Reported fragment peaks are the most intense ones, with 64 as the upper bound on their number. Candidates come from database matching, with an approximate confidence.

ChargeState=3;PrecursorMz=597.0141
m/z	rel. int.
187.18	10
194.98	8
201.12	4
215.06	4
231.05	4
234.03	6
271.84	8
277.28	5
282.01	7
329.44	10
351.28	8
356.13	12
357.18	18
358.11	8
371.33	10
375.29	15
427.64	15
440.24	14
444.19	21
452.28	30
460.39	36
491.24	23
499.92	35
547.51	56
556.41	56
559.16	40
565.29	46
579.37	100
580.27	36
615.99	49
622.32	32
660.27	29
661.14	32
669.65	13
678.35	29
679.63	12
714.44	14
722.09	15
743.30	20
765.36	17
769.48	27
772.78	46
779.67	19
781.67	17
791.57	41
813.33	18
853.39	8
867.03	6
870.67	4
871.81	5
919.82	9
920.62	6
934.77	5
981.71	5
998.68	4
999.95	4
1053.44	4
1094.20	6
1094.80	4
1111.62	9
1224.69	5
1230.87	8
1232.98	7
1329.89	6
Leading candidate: (cam)-GMTLVTPLQLLLFASK 0.70
Assigned peaks: 234.03 = y2; 452.28 = y4; 565.29 = y5; 678.35 = y6; 791.57 = y7; 460.39 = y8++; 1230.87 = y11; 615.99 = y11++; 1329.89 = y12; 722.09 = y13++; 772.78 = y14++; 559.16 = b5; 660.27 = b6; 870.67 = b8; 998.68 = b9; 499.92 = b9++; 1111.62 = b10; 556.41 = b10++; 1224.69 = b11; 669.65 = b12++; 743.30 = b13++; 547.51 = b10-H2O++; 769.48 = b14-H2O++

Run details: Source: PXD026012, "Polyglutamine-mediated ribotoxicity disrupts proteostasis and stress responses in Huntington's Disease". The study's record names Homo sapiens and Mus musculus. Experimental condition: method: CID, ion trap MS/MS peak list (MaxQuant). The digesting enzyme was trypsin. MS2 resolution: low (0.5 m/z tolerance).